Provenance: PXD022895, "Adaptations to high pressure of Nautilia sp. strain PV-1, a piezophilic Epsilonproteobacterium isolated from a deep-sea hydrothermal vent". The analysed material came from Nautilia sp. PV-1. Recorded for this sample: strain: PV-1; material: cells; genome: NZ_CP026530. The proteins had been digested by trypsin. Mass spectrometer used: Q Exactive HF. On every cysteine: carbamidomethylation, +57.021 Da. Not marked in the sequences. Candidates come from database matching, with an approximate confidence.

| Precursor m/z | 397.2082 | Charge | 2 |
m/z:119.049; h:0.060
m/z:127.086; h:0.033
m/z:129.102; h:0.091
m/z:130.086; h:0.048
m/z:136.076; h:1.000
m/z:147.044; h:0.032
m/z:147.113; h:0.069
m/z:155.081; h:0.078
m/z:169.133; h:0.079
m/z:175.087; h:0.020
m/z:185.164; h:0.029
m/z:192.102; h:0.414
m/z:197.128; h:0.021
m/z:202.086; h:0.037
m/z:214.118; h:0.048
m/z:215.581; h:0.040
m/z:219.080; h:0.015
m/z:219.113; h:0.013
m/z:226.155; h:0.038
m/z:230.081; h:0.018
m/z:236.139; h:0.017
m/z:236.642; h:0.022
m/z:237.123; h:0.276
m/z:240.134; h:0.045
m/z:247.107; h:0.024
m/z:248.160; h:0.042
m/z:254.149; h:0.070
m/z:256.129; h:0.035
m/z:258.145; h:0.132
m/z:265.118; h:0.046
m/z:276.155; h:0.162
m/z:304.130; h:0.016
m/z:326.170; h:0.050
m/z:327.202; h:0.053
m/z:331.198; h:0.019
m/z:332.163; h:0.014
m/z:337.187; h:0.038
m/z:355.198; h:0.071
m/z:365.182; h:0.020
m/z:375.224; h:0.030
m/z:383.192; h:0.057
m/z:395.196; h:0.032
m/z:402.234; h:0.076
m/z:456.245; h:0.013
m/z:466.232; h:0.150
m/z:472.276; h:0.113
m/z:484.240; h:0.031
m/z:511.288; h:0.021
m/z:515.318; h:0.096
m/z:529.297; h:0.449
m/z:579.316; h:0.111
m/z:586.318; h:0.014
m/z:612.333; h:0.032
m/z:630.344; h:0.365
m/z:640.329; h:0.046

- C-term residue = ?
  Residue: lysine (K).

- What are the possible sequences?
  {"YTGPVEK": 0.99}

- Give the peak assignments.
    127.086 GP-CO internal
  129.102 y1-H2O
  130.086 y1-NH3
  136.076 Imm-Y
  147.113 y1
  155.081 GP internal
  169.133 PV-CO internal
  197.128 PV internal
  236.642 y4++
  237.123 a2
  247.107 b2-H2O
  254.149 GPV internal
  256.129 TGP internal
  258.145 y2-H2O
  265.118 b2
  276.155 y2
  304.130 b3-H2O
  326.170 PVE internal
  355.198 TGPV internal
  375.224 y3
  383.192 GPVE internal
  472.276 y4
  511.288 y5-H2O
  529.297 y5
  612.333 y6-H2O
  630.344 y6

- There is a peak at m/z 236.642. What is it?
  The ion y4++ gives the peak at m/z 236.642; it corresponds to the last 4 residues (PVEK), charge 2+.

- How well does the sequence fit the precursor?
  Theoretical m/z = 397.2082, thus error = +0.1 ppm.

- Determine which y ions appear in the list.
  y1, y2, y3, y4, y5 and y6.

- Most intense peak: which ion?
  m/z 136.076, ion Imm-Y, the immonium ion of tyrosine.